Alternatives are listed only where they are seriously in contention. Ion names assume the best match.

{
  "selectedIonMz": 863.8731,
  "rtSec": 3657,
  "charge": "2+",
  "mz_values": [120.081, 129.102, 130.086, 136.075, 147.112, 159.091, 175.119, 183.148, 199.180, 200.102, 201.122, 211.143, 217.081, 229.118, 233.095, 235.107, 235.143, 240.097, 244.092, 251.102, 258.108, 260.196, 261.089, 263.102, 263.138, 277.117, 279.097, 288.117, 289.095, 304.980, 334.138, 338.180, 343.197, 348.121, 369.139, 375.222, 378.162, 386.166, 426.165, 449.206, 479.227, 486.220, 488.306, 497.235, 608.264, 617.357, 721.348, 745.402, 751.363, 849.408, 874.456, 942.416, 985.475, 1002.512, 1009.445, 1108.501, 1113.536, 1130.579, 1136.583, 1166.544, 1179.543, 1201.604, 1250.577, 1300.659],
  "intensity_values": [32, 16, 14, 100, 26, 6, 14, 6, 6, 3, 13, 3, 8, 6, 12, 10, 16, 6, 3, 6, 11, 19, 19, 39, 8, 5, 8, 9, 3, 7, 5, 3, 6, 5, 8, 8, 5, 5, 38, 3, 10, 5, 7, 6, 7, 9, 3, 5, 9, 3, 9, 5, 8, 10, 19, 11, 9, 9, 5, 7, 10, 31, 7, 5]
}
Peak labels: 147.112 [y(1) +K] | 479.227 [y(4) +NSM] | 608.264 [y(5) +E] | 721.348 [y(6) +L] | 849.408 [y(7) +Q] | 1009.445 [y(8) +C[Carbamidomethyl]] | 1108.501 [y(9) +V] | 1179.543 [y(10) +A] | 1250.577 [y(11) +A] | 261.089 [b(2) +ME] | 348.121 [b(3) +S] | 129.102 [y(1)-H2O] | 130.086 [y(1)-NH3] | 233.095 [a(2)] | 288.117 [SEA internal]
Match: MESEAAVC[Carbamidomethyl]QLENSMK [0.99]
Monoisotopic mass: 1725.7372 Da
Precursor mass error: -3.2 ppm
Explained intensity: 24%
Backbone bonds with an ion: 11 of 14
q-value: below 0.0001
Organism: Mus musculus
Neutral mass: 1725.732 Da
Looks chimeric with: FDYVAQQEQELDIK [z=2] - 260.196 [y(2)] | 263.102 [b(2)] | 375.222 [y(3)] | 426.165 [b(3)] | 488.306 [y(4)] | 745.402 [y(6)] | 1201.604 [y(10)] | 1300.659 [y(11)]

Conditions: The sample derives from Mus musculus. Proteins were subjected to digestion with trypsin. Instrument = Q Exactive HF; fragmentation = HCD.